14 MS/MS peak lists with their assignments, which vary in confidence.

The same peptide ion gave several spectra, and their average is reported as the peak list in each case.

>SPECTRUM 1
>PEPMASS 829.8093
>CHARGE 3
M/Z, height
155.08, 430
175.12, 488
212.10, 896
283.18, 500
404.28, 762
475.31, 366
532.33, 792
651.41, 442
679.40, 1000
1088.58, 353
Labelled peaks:
  175.12 y1 +R
  1088.58 y10
  404.28 b1 +[iTRAQ8plex]-V
  475.31 b2 +A
  532.33 b3 +G
  679.40 b4 +F
  651.41 a4
  155.08 int PG
  212.10 int PGG
Best match: [iTRAQ8plex]-VAGFITPVPGGVGPMTVAMLLR
Match confidence: 0.90

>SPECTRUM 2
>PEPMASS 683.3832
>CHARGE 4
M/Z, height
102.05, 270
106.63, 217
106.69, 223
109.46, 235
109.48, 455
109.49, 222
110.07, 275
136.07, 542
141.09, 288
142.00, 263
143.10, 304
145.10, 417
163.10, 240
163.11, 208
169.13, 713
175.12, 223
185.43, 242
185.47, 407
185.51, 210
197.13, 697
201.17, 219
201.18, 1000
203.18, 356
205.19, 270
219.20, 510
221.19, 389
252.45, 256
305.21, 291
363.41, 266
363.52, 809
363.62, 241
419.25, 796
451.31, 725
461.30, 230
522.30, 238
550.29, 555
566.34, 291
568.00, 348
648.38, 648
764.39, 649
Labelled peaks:
  451.31 y1 +K[iTRAQ8plex]
  566.34 y2 +D
  419.25 b1 +[iTRAQ8plex]-N
  550.29 b2 +M
  764.39 b4 +VD
  648.38 b6++ +VK[iTRAQ8plex]
  522.30 a2
  102.05 imm E
  305.21 cleaved tag
Best match: [iTRAQ8plex]-NMVDVK[iTRAQ8plex]PVITEESNDK[iTRAQ8plex]
Match confidence: 0.90

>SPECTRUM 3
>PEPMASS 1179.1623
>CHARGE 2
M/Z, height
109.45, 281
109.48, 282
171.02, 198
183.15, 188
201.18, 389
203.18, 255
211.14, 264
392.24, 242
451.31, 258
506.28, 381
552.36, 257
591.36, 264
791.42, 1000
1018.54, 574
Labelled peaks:
  451.31 y1 +K[iTRAQ8plex]
  552.36 y2 +T
  392.24 b1 +[iTRAQ8plex]-S
  506.28 b3 +GG
  791.42 b6 +LGD
  1018.54 b8 +LN
  183.15 int PL-CO
  211.14 int PL
Best match: [iTRAQ8plex]-SGGLGDLNYPLISDVTK[iTRAQ8plex]
Match confidence: 0.45
Other contenders: [iTRAQ8plex]-SGGLGDLNYPLVSDITK[iTRAQ8plex] 0.45
The fragments do not clearly separate these candidates.

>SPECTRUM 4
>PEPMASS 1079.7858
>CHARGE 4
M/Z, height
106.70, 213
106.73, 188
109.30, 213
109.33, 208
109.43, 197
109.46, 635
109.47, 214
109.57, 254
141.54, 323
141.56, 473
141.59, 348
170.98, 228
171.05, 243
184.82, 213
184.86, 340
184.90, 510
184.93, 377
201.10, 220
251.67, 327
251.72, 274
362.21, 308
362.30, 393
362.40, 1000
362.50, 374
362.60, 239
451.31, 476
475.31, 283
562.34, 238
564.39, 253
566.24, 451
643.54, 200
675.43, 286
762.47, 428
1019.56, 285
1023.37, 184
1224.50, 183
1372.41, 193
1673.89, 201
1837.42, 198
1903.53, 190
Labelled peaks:
  451.31 y1 +K[iTRAQ8plex]
  564.39 y2 +I
  475.31 b2 +[iTRAQ8plex]-GI
  562.34 b3 +S
  675.43 b4 +L
  1019.56 b7 +SEQ
Best match: [iTRAQ8plex]-GISLSEQQLVDC[Carbamidomethyl]AGAFNNYGC[Carbamidomethyl]NGGLPSQAFEYIK[iTRAQ8plex]
Match confidence: 0.60

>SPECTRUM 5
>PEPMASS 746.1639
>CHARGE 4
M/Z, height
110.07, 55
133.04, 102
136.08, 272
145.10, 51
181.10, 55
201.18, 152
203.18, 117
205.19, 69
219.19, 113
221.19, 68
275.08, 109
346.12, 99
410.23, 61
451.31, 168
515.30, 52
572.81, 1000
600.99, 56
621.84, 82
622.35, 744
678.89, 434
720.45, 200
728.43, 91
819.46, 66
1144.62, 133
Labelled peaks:
  451.31 y1 +K[iTRAQ8plex]
  720.45 y4 +PTA
  819.46 b4
  410.23 b4++
  515.30 b6++ +PL
  1144.62 b7 +D
  572.81 b7++
  622.35 b8++ +V
  678.89 b9++ +L
  728.43 b10++ +V
  275.08 int C[Carbamidomethyl]N
  346.12 int C[Carbamidomethyl]NA
  133.04 imm C(cam)
  136.08 imm Y
Best match: [iTRAQ8plex]-RTEQPLDVLVC[Carbamidomethyl]NAAVYQPTAK[iTRAQ8plex]
Match confidence: 0.90

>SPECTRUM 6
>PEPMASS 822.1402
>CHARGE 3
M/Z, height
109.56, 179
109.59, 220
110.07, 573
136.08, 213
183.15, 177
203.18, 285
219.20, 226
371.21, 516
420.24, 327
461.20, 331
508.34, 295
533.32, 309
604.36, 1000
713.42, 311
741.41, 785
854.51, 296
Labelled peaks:
  508.34 y2 +GK[iTRAQ8plex]
  420.24 b1 +[iTRAQ8plex]-D
  533.32 b2 +L
  604.36 b3 +A
  741.41 b4 +H
  371.21 b4++
  713.42 a4
  461.20 int PFTD
  110.07 imm H
  136.08 imm Y
Best match: [iTRAQ8plex]-DLAHLPFTDYLVGPIGK[iTRAQ8plex]
Match confidence: 0.90

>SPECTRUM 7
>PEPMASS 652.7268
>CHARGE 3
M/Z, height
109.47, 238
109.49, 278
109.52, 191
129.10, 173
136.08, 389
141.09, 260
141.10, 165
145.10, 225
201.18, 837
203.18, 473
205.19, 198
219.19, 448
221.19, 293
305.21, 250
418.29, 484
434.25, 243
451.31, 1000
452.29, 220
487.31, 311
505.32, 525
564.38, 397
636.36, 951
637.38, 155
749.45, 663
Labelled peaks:
  451.31 y1 +K[iTRAQ8plex]
  418.29 b1 +[iTRAQ8plex]-L
  505.32 b2 +S
  636.36 b3 +M
  749.45 b4 +L
  487.31 b2-H2O
  305.21 cleaved tag
  637.38 b3 13C
Best match: [iTRAQ8plex]-LSMLLTDSLNIK[iTRAQ8plex]
Match confidence: 0.99

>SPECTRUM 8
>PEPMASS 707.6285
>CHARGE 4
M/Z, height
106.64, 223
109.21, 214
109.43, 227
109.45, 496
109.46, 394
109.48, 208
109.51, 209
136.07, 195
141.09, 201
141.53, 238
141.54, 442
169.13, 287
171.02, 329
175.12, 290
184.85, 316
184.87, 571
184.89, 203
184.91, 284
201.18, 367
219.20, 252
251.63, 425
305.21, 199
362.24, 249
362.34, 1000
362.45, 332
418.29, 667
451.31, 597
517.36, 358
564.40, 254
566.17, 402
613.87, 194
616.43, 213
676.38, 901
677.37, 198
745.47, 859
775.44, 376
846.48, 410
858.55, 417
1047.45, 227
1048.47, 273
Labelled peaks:
  451.31 y1 +K[iTRAQ8plex]
  564.40 y2 +L
  418.29 b1 +[iTRAQ8plex]-L
  676.38 b3 +EE
  775.44 b4 +V
  846.48 b5 +A
  305.21 cleaved tag
  677.37 b3 13C
Best match: [iTRAQ8plex]-LEEVAVTTGEEDEDTILDLK[iTRAQ8plex]
Match confidence: 0.90

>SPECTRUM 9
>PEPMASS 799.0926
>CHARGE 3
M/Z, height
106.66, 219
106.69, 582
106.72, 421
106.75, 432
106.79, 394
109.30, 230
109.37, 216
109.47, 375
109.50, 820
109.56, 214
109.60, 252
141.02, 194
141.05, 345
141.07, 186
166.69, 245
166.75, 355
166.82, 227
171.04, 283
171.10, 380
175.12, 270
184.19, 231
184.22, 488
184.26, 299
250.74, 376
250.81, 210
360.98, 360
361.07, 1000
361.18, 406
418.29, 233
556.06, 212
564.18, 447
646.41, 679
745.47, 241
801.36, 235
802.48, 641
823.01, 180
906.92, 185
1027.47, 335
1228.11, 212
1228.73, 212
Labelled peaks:
  175.12 y1 +R
  801.36 y6
  1027.47 y8 +PE
  418.29 b1 +[iTRAQ8plex]-L
  646.41 b3 +DL
  745.47 b4 +V
  802.48 b5 +G
Best match: [iTRAQ8plex]-LDLVGPIVEQPEYNMFAR
Match confidence: 0.90

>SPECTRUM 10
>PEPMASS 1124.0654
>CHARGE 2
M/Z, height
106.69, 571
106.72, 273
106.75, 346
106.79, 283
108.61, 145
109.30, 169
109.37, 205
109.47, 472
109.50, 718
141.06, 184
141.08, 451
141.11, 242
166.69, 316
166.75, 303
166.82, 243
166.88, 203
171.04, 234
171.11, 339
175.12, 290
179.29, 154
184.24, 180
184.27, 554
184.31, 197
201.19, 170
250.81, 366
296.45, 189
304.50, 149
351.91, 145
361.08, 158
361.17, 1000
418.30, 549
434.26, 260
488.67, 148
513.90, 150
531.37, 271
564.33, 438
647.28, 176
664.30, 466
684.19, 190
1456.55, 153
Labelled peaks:
  175.12 y1 +R
  664.30 y5
  418.30 b1 +[iTRAQ8plex]-L
  531.37 b2 +L
  647.28 y5-NH3
Best match: [iTRAQ8plex]-LLLNYGFVDEDNPYDR
Match confidence: 0.90

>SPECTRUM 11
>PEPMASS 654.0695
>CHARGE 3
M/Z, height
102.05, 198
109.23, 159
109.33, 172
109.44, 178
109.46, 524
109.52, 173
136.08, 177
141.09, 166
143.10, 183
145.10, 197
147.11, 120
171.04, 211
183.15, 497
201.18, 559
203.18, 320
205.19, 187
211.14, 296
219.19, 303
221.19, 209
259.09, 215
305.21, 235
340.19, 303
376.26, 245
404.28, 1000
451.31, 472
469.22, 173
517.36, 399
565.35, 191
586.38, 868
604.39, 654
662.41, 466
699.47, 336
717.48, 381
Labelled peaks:
  451.31 y1 +K[iTRAQ8plex]
  565.35 y2 +N
  662.41 y3 +P
  404.28 b1 +[iTRAQ8plex]-V
  517.36 b2 +I
  604.39 b3 +S
  717.48 b4 +I
  586.38 b3-H2O
  699.47 b4-H2O
  183.15 int IP-CO
  211.14 int IP
  259.09 int EE
  340.19 int PLE
  469.22 int PLEE
  102.05 imm E
  305.21 cleaved tag
Best match: [iTRAQ8plex]-VISIPLEELPNK[iTRAQ8plex]
Match confidence: 0.99

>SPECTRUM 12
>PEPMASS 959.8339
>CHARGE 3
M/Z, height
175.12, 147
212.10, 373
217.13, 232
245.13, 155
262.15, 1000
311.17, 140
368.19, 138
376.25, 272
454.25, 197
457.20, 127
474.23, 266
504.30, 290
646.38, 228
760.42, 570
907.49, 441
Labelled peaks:
  175.12 y1 +R
  262.15 y2 +S
  474.23 y4 +PD
  376.25 b1 +[iTRAQ8plex]-A
  504.30 b2 +Q
  646.38 b4 +AA
  760.42 b5 +N
  907.49 b6 +F
  245.13 y2-NH3
  457.20 y4-NH3
  212.10 int PN
  311.17 int PNV
  368.19 int PNVG
Best match: [iTRAQ8plex]-AQAANFPFC[Carbamidomethyl]TIEPNVGIVAVPDSR
Match confidence: 0.90

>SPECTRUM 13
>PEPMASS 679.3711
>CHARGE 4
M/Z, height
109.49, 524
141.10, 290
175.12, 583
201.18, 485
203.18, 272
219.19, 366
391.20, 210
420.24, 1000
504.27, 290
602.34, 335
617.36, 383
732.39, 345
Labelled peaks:
  175.12 y1 +R
  391.20 y3 +SE
  504.27 y4 +L
  617.36 y5 +I
  732.39 y6 +D
  420.24 b1 +[iTRAQ8plex]-D
  602.34 b3-H2O
Best match: [iTRAQ8plex]-DLSSPSALRPQVANLEDILSER
Match confidence: 0.90

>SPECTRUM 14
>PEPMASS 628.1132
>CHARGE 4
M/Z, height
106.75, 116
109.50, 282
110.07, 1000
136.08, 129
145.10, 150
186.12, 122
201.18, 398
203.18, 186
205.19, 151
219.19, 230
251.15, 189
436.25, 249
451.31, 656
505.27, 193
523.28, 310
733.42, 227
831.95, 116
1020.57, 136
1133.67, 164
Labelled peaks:
  451.31 y1 +K[iTRAQ8plex]
  436.25 b1 +[iTRAQ8plex]-M
  523.28 b2 +S
  733.42 b4 +PL
  1020.57 b7 +VST
  1133.67 b8 +L
  505.27 b2-H2O
  251.15 int LH
  110.07 imm H
  136.08 imm Y
Best match: [iTRAQ8plex]-MSPLVSTLHLYDIANVK[iTRAQ8plex]
Match confidence: 0.90

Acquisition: organism=Arabidopsis thaliana. MS2 fragmentation method: HCD.